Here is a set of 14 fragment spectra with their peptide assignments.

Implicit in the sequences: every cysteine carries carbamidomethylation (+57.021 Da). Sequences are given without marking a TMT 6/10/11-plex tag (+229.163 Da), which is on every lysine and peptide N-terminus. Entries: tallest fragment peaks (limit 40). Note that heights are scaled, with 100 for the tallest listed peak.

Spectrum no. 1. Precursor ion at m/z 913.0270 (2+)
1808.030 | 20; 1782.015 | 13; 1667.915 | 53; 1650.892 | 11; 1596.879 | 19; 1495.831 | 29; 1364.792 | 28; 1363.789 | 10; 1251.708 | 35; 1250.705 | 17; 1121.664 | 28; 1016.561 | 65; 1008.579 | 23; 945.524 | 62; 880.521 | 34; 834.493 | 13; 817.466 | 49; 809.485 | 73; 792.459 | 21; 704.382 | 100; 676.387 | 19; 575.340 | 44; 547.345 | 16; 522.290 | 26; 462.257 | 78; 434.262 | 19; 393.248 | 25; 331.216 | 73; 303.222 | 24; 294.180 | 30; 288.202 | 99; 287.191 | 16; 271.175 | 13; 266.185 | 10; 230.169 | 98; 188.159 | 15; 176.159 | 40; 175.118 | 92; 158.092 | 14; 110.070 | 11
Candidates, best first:
1. TMLELQAPPVVELR: almost certain, 99%
Monoisotopic mass: 1824.0382 Da
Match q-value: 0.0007
Fragment annotation:
- y1-NH3+, 158.09
- y1+, 175.12
- whole tag, 230.17
- y2-NH3+, 271.18
- y2+, 288.20
- int(PPV), 294.18
- a1+, 303.22
- b1+, 331.22
- int(PPVV), 393.25
- a2+, 434.26
- b2+, 462.26
- int(PPVVE), 522.29
- a3+, 547.35
- b3+, 575.34
- a4+, 676.39
- b4+, 704.38
- y7-NH3+, 792.46
- y7+, 809.49
- b5+, 817.47
- y8+, 880.52
- b6+, 945.52
- y9+, 1008.58
- b7+, 1016.56
- y10+, 1121.66
- y11+, 1250.71
- y12+, 1363.79

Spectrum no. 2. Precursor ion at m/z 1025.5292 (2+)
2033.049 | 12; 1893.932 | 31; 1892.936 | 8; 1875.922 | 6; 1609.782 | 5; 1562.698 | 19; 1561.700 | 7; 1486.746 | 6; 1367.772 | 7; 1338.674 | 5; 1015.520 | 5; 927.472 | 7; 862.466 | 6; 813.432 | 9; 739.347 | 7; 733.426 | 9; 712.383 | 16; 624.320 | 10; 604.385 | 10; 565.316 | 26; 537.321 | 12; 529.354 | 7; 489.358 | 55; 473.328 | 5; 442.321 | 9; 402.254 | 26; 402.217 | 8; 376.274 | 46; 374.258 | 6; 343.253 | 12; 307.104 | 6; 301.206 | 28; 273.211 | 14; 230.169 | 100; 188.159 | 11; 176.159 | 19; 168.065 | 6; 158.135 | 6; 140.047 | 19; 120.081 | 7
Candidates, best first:
1. ATYFTNNFEEDIK: almost certain, 99%
Monoisotopic mass: 2049.0461 Da
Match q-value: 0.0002
Fragment annotation:
- imm. F, 120.08
- whole tag, 230.17
- a1+, 273.21
- b1+, 301.21
- a2+, 374.26
- y1+, 376.27
- b2+, 402.25
- y2+, 489.36
- a3+, 537.32
- b3+, 565.32
- y3+, 604.39
- b4+, 712.38
- y4+, 733.43
- b5+, 813.43
- y5+, 862.47
- b6+, 927.47
- y9+, 1338.67
- b11+, 1561.70

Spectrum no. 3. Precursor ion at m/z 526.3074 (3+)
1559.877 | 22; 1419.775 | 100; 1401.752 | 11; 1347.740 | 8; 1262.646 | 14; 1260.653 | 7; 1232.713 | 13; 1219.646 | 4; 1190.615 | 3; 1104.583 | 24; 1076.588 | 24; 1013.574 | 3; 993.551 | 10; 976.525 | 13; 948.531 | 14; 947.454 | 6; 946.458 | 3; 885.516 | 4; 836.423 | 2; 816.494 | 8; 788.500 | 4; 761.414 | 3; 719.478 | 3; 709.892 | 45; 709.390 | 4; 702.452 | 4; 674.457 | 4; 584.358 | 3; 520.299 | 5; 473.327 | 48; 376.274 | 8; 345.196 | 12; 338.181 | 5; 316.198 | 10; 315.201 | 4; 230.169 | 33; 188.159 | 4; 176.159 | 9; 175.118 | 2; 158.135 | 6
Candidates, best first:
1. DKNCQPK: almost certain, 99%
Monoisotopic mass: 1575.9011 Da
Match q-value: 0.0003
Fragment annotation:
- whole tag, 230.17
- b1+, 345.20
- y1+, 376.27
- y2+, 473.33
- p-H2O+++, 520.30
- y3-NH3+, 584.36
- a2+, 674.46
- b2+, 702.45
- y4+, 761.41
- a3+, 788.50
- b3+, 816.49
- a4+, 948.53
- b4+, 976.53
- a5+, 1076.59
- b5+, 1104.58
- y6+, 1232.71

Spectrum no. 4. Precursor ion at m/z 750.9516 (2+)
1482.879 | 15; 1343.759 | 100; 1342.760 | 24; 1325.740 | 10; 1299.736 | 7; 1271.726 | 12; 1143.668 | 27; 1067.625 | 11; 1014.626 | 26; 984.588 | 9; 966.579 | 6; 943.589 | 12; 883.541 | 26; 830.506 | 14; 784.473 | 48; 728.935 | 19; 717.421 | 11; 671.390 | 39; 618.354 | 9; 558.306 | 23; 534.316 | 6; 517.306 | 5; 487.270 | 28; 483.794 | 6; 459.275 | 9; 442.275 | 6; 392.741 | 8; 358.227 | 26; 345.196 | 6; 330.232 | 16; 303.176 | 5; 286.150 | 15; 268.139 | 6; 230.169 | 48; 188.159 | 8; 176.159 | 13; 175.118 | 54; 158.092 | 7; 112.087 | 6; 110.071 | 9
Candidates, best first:
1. QEALLVTTIQR: almost certain, 99%
Monoisotopic mass: 1499.8874 Da
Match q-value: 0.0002
Fragment annotation:
- imm. R-NH3, 112.09
- y1-NH3+, 158.09
- y1+, 175.12
- whole tag, 230.17
- y2-NH3+, 286.15
- y2+, 303.18
- a1+, 330.23
- b1+, 358.23
- a2+, 459.28
- b2+, 487.27
- y4+, 517.31
- b3+, 558.31
- y5+, 618.35
- b4+, 671.39
- y6+, 717.42
- b5+, 784.47
- y7+, 830.51
- b6+, 883.54
- y8+, 943.59
- b7-H2O+, 966.58
- b7+, 984.59
- y9+, 1014.63
- b8-H2O+, 1067.63
- y10+, 1143.67

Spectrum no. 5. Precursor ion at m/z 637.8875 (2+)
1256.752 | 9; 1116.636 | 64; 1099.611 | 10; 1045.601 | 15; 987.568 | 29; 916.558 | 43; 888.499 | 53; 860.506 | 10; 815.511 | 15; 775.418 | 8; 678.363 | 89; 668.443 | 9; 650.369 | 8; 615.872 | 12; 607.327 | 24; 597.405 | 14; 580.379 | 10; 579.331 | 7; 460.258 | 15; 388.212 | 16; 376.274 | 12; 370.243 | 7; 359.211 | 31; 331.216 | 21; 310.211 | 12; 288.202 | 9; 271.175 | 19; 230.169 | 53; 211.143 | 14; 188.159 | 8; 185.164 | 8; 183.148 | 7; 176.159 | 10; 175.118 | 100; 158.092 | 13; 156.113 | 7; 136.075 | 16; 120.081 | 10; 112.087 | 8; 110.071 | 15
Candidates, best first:
1. ETFAPLVIR: almost certain, 99%
Monoisotopic mass: 1273.7597 Da
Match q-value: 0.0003
Fragment annotation:
- imm. R-NH3, 112.09
- imm. F, 120.08
- y1-NH3+, 158.09
- y1+, 175.12
- int(PL-CO), 183.15
- int(PL), 211.14
- whole tag, 230.17
- y2-NH3+, 271.18
- y2+, 288.20
- int(PLV), 310.21
- a1+, 331.22
- b1+, 359.21
- y3-NH3+, 370.24
- b2+, 460.26
- a3+, 579.33
- y5-NH3+, 580.38
- y5+, 597.41
- b3+, 607.33
- a4+, 650.37
- y6+, 668.44
- b4+, 678.36
- b5+, 775.42
- y7+, 815.51
- a6+, 860.51
- b6+, 888.50
- y8+, 916.56
- b7+, 987.57

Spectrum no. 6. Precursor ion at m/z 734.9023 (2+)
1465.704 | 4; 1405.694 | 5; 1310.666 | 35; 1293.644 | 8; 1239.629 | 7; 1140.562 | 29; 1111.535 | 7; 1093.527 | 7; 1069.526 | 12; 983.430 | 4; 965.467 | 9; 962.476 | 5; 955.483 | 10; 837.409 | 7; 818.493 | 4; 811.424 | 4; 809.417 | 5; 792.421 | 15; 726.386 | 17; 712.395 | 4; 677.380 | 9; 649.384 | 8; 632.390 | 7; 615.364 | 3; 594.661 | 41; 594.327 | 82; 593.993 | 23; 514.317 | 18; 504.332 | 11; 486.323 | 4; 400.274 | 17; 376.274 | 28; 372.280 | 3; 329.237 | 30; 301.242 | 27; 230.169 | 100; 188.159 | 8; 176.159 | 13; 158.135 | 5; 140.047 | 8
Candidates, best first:
1. VANYCQQK: almost certain, 99%
Monoisotopic mass: 1467.7910 Da
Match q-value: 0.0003
Fragment annotation:
- whole tag, 230.17
- a1+, 301.24
- b1+, 329.24
- a2+, 372.28
- y1+, 376.27
- b2+, 400.27
- a3+, 486.32
- y2+, 504.33
- b3+, 514.32
- y3-NH3+, 615.36
- y3+, 632.39
- a4+, 649.38
- b4+, 677.38
- p-NH3++, 726.39
- y4+, 792.42
- a5+, 809.42
- b5+, 837.41
- y5+, 955.48
- b6+, 965.47
- y6+, 1069.53
- b7+, 1093.53
- y7+, 1140.56

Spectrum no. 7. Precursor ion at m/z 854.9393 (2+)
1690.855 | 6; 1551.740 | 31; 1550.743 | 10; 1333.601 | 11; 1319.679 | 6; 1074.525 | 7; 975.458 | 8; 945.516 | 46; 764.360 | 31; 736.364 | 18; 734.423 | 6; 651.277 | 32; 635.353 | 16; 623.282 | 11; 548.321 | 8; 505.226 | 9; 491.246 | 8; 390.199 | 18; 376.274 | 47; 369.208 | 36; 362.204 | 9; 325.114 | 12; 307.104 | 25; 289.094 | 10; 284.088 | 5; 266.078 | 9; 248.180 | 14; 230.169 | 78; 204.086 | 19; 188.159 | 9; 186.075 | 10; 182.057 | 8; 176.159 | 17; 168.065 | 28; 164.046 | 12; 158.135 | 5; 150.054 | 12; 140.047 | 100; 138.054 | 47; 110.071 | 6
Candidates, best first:
1. CTCLPNVSGDK: almost certain, 99%
Monoisotopic mass: 1707.8690 Da
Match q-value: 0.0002
Fragment annotation:
- whole tag, 230.17
- a1+, 362.20
- y1+, 376.27
- b1+, 390.20
- b2+, 491.25
- y3+, 548.32
- a3+, 623.28
- y4+, 635.35
- b3+, 651.28
- y5+, 734.42
- a4+, 736.36
- b4+, 764.36
- y7+, 945.52
- b6+, 975.46
- b7+, 1074.53
- y10+, 1319.68
- b10+, 1333.60

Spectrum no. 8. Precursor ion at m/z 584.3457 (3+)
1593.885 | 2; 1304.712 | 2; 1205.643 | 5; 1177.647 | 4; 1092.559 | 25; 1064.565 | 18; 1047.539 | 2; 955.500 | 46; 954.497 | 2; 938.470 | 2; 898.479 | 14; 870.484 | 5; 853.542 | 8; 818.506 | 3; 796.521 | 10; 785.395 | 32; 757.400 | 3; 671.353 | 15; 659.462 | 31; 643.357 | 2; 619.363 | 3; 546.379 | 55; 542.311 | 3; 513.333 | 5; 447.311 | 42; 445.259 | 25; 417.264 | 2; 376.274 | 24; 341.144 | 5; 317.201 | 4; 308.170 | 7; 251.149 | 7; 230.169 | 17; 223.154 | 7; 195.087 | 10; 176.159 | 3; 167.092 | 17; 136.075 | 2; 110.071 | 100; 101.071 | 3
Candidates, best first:
1. SQPENIGHLVAK: almost certain, 99%
Monoisotopic mass: 1750.0143 Da
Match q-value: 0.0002
Fragment annotation:
- imm. Q, 101.07
- imm. H, 110.07
- int(GH-CO), 167.09
- int(GH), 195.09
- int(HL-CO), 223.15
- whole tag, 230.17
- int(HL), 251.15
- int(IGH), 308.17
- b1+, 317.20
- int(PEN), 341.14
- y1+, 376.27
- a2+, 417.26
- b2+, 445.26
- y2+, 447.31
- b3+, 542.31
- y3+, 546.38
- a4+, 643.36
- y4+, 659.46
- b4+, 671.35
- a5+, 757.40
- b5+, 785.40
- y5+, 796.52
- y6+, 853.54
- a6+, 870.48
- b6+, 898.48
- b7-NH3+, 938.47
- b7+, 955.50
- a8+, 1064.57
- b8+, 1092.56
- a9+, 1177.65
- b9+, 1205.64
- b10+, 1304.71

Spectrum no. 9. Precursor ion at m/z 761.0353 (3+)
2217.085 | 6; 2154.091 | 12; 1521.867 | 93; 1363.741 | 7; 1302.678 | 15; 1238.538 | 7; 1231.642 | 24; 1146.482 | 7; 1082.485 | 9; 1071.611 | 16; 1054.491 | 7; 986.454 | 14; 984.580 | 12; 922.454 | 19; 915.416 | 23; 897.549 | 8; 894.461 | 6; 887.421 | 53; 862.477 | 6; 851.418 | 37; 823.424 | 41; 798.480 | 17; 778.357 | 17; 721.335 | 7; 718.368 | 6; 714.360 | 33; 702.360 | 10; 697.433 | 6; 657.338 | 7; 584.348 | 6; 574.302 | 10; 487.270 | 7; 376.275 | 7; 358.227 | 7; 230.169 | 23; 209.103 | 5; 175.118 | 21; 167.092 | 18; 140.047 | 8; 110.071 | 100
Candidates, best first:
1. EGASM(+15.99)GHACSSVTLM(+15.99)NLVR: almost certain, 99%
Monoisotopic mass: 2280.0864 Da
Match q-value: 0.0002
Fragment annotation:
- imm. H, 110.07
- y1+, 175.12
- whole tag, 230.17
- b3+, 487.27
- b4+, 574.30
- y5-CH4SO+, 584.35
- b5-CH4SO+, 657.34
- y6-CH4SO+, 697.43
- b6-CH4SO+, 714.36
- b5+, 721.34
- b6+, 778.36
- y7-CH4SO+, 798.48
- b7-CH4SO+, 851.42
- y7+, 862.48
- a7+, 887.42
- y8-CH4SO+, 897.55
- b7+, 915.42
- b8-CH4SO+, 922.45
- y9-CH4SO+, 984.58
- b8+, 986.45
- y10-CH4SO+, 1071.61
- b9-CH4SO+, 1082.49
- b9+, 1146.48
- y11-CH4SO+, 1231.64
- y12-CH4SO+, 1302.68

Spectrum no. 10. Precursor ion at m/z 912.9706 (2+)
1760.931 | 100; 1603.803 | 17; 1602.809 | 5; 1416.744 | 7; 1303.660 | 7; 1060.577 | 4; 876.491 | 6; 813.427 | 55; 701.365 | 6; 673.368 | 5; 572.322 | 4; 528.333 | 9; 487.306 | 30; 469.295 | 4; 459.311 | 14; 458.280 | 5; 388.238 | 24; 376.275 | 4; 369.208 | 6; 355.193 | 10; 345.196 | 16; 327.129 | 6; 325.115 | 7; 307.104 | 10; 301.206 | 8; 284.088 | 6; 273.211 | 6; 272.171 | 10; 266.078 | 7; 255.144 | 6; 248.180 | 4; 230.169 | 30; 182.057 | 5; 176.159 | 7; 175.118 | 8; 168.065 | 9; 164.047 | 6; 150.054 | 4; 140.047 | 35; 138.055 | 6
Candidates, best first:
1. DINEM(+15.99)TQSIYIPR: highly likely, 90%
Monoisotopic mass: 1823.9290 Da
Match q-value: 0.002
Fragment annotation:
- y1+, 175.12
- whole tag, 230.17
- y2-NH3+, 255.14
- y2+, 272.17
- b1+, 345.20
- b2+, 458.28
- b3+, 572.32
- a4+, 673.37
- b4+, 701.37
- y7+, 876.49
- y9-CH4SO+, 1060.58
- y11-CH4SO+, 1303.66
- y12-CH4SO+, 1416.74

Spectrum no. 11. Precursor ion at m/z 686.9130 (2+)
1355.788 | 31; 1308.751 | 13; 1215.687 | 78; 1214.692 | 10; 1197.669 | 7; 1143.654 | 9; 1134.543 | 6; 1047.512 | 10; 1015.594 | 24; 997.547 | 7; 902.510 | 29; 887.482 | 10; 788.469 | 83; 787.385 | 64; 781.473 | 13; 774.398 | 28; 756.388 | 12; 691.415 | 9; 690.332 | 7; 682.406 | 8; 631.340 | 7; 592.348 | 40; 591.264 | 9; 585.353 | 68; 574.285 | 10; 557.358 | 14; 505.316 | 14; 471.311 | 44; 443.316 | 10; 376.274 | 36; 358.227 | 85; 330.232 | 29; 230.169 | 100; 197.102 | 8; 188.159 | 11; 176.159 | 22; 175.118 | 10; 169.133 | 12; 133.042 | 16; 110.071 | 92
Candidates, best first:
1. QLNPVSEK: almost certain, 99%
Monoisotopic mass: 1371.8128 Da
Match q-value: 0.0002
Fragment annotation:
- whole tag, 230.17
- a1+, 330.23
- b1+, 358.23
- y1+, 376.27
- a2+, 443.32
- b2+, 471.31
- y2+, 505.32
- a3+, 557.36
- b3+, 585.35
- y3+, 592.35
- b4+, 682.41
- y4+, 691.42
- b5+, 781.47
- y5+, 788.47
- y6+, 902.51
- b7+, 997.55
- y7+, 1015.59

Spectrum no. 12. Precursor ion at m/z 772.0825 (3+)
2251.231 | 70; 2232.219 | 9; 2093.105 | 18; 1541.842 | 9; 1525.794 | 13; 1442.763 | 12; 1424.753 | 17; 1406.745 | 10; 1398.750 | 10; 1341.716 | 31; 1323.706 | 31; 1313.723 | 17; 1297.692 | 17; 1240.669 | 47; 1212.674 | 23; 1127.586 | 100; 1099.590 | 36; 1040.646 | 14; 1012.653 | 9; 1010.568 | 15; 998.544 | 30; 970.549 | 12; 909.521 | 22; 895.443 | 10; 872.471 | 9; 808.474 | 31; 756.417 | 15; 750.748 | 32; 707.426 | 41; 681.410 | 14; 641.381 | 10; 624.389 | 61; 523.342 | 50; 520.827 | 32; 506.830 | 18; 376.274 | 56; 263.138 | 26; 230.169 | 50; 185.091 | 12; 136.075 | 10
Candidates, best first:
1. SRPGELEELTTTM(+15.99)TFK: almost certain, 99%
Monoisotopic mass: 2313.2292 Da
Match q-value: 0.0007
Fragment annotation:
- whole tag, 230.17
- y1+, 376.27
- y2+, 523.34
- y3+, 624.39
- y4-CH4SO+, 707.43
- p-CH4SO+++, 750.75
- b5+, 756.42
- y5-CH4SO+, 808.47
- y5+, 872.47
- y6-CH4SO+, 909.52
- a7+, 970.55
- b7+, 998.54
- y7-CH4SO+, 1010.57
- a8+, 1099.59
- b8+, 1127.59
- a9+, 1212.67
- b9+, 1240.67
- a10+, 1313.72
- b10-H2O+, 1323.71
- b10+, 1341.72
- b11-H2O+, 1424.75
- b11+, 1442.76
- b12-H2O+, 1525.79

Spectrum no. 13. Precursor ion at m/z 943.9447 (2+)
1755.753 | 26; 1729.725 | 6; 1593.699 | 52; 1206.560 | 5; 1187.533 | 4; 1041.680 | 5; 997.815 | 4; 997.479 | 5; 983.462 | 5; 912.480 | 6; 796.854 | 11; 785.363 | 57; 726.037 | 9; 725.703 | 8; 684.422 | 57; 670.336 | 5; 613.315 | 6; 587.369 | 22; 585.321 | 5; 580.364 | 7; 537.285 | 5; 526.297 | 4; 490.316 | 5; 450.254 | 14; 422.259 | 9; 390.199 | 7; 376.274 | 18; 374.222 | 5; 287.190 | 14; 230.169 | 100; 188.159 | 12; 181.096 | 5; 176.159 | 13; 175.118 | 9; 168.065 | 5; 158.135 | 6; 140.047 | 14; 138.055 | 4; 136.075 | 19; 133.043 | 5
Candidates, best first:
1. GSYYCACSEGFK: highly likely, 90%
Monoisotopic mass: 1885.8745 Da
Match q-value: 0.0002
Fragment annotation:
- imm. C(cam), 133.04
- imm. Y, 136.08
- whole tag, 230.17
- b1+, 287.19
- b2+, 374.22
- y1+, 376.27
- b3+, 537.29
- y3+, 580.36
- y8+, 1187.53

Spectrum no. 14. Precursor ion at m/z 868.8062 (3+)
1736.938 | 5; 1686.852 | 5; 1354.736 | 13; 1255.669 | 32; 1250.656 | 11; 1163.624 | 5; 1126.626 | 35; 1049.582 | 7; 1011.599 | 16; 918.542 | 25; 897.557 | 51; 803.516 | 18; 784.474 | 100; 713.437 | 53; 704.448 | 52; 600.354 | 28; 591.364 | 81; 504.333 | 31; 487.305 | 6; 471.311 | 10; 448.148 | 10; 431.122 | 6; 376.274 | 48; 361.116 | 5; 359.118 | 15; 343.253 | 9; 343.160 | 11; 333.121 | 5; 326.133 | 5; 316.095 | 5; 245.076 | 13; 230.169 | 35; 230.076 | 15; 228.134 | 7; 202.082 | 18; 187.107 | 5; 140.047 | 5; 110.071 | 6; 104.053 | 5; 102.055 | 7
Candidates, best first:
1. LQELALNDEVSNMDVLSQK: almost certain, 99%
Monoisotopic mass: 2603.3882 Da
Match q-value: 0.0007
Fragment annotation:
- imm. E, 102.06
- imm. M, 104.05
- int(VS), 187.11
- int(SN), 202.08
- int(LN), 228.13
- int(ND), 230.08
- whole tag, 230.17
- int(DE), 245.08
- int(SNM), 333.12
- int(LND), 343.16
- b1+, 343.25
- int(NDE), 359.12
- int(NMD), 361.12
- y1+, 376.27
- int(SNMD), 448.15
- b2+, 471.31
- y2-NH3+, 487.31
- y2+, 504.33
- y3+, 591.36
- b3+, 600.35
- y4+, 704.45
- b4+, 713.44
- b5+, 784.47
- y5+, 803.52
- b6+, 897.56
- y6+, 918.54
- b7+, 1011.60
- y7+, 1049.58
- b8+, 1126.63
- y8+, 1163.62
- y9+, 1250.66
- b9+, 1255.67
- b10+, 1354.74
- b13+, 1686.85

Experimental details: In terms of species, the sample is from Nematostella vectensis. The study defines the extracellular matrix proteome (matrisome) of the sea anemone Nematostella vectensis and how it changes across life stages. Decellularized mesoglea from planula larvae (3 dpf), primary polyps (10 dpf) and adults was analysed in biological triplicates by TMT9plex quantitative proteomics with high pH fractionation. Digestion was done with trypsin. Instrument = Q Exactive.